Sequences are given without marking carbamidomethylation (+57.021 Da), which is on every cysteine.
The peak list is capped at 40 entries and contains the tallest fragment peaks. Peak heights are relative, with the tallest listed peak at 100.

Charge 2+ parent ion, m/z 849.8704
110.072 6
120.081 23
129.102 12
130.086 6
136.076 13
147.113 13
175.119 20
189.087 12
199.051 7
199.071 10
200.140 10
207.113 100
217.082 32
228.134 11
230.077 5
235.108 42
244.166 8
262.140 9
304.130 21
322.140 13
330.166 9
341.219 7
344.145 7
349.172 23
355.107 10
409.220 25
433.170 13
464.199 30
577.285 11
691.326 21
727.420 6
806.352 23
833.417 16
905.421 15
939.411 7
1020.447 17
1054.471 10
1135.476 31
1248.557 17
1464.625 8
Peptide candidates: {"SFSELDDVDNIDSDK": "99%"}
Mods: none; Calculated mass: 1697.7268 Da; Precursor error: -0.3 ppm; Explained intensity: 80%; Backbone bonds with an ion: 13 of 14; Neutral mass: 1697.726 Da
Marked peaks:
207.113: a2
235.108: b2
217.082: internal SE
1135.476: y10
464.199: y4
806.352: y7
120.081: immonium F
349.172: y3
304.130: b3-H2O
691.326: y6
1020.447: y9
1248.557: y11
905.421: y8
322.140: b3
433.170: b4-H2O
147.113: y1
189.087: internal SE-CO
129.102: y1-H2O
228.134: internal NI
577.285: y5
200.140: internal NI-CO
199.071: internal SE-H2O
262.140: y2
330.166: internal SEL
1464.625: y13
344.145: internal LDD
130.086: y1-NH3
230.077: internal DN

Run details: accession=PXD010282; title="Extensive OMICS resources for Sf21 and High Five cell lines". Species listed for the study: Spodoptera frugiperda and Trichoplusia ni. Sample details: strain: Sf21; material: cells; extract: tryptic peptides, high pH reversed-phase prefractionated; method: MaxQuant Andromeda peak list, HCD FTMS. Digestion protease: trypsin. Note that fragments of known charge are reported as if singly charged.